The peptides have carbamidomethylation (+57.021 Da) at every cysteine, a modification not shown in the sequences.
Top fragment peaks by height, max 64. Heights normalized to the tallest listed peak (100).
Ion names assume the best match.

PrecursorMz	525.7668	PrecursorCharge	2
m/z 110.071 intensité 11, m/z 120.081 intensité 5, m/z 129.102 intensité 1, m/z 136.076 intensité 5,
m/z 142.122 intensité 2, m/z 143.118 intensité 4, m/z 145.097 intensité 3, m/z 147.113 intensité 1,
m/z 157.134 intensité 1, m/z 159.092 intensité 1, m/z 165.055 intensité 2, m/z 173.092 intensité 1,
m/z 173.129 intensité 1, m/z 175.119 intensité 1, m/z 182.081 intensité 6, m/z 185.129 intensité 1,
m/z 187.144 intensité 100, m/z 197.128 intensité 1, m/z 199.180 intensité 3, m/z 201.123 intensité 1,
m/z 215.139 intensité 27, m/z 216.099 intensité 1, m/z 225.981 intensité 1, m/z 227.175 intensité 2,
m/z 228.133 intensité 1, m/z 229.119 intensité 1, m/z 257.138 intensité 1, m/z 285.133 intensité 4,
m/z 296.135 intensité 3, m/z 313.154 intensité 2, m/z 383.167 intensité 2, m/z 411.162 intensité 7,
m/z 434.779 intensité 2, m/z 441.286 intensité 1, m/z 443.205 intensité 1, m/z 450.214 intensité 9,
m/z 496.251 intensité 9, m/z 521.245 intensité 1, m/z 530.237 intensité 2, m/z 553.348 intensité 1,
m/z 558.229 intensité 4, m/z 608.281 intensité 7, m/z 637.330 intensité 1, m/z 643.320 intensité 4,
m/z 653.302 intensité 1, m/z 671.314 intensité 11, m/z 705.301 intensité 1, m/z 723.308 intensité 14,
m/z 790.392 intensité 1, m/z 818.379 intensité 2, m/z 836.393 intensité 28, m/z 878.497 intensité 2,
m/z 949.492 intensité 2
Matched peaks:
110.071,immonium H
120.081,immonium F
187.144,a2
197.128,b2-H2O
199.180,LL-CO internal
201.123,LD-CO internal
215.139,b2
227.175,LL internal
229.119,LD internal
257.138,HF-CO internal
285.133,HF internal
296.135,SAH internal
313.154,y2
411.162,DSAH internal
443.205,SAHF internal
450.214,y3
521.245,y4
608.281,y5
705.301,y6-H2O
723.308,y6
818.379,y7-H2O
836.393,y7
Leading candidate: TLLDSAHFF
Estimated confidence: 0.99
Chemical formula: C50H71N11O14
Theoretical neutral mass: 1049.5182 Da
Precursor error: +0.8 ppm
Matched intensity: 75%
Bond coverage: 6 of 8
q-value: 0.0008
Precursor neutral mass: 1049.519 Da
Peptide ends: one end was not made by the enzyme
Residues the ladder does not order: T1-L2

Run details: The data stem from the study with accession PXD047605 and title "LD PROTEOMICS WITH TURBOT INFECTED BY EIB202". The sample was obtained from Scophthalmus maximus. Experimental condition: material: liver lipid droplets; time: 48 hours post-injection; treatment: PBS injection (control). Proteins were digested with trypsin. Fragmentation was carried out by HCD, with Q Exactive HF as the instrument.